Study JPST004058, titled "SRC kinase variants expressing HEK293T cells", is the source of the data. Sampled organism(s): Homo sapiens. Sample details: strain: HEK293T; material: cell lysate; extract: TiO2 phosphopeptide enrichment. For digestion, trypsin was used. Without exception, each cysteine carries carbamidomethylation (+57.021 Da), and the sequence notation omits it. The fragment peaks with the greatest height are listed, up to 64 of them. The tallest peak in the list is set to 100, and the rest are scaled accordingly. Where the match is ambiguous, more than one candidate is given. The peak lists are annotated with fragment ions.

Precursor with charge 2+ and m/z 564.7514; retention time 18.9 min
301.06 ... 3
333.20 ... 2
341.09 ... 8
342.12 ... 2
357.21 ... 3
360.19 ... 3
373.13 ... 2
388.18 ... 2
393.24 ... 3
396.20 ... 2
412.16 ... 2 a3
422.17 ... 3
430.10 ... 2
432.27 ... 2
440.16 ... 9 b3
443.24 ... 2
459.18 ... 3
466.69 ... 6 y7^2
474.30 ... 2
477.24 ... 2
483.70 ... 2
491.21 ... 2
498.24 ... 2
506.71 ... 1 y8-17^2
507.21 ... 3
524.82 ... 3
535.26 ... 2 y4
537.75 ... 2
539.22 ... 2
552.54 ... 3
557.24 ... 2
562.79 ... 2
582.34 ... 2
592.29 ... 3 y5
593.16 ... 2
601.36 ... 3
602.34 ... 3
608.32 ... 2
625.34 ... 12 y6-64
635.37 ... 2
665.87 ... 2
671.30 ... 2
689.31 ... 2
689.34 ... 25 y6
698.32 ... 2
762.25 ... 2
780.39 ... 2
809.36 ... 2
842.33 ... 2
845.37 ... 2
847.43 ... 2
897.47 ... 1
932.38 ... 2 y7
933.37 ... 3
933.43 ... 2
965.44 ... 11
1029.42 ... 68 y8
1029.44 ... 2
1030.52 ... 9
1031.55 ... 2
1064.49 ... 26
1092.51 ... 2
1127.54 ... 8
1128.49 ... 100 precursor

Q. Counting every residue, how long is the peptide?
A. Number of residues: 9.

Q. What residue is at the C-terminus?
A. R = arginine.

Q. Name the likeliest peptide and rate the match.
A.
1. VPY(+79.97)PGM(+15.99)VNR, probability 0.99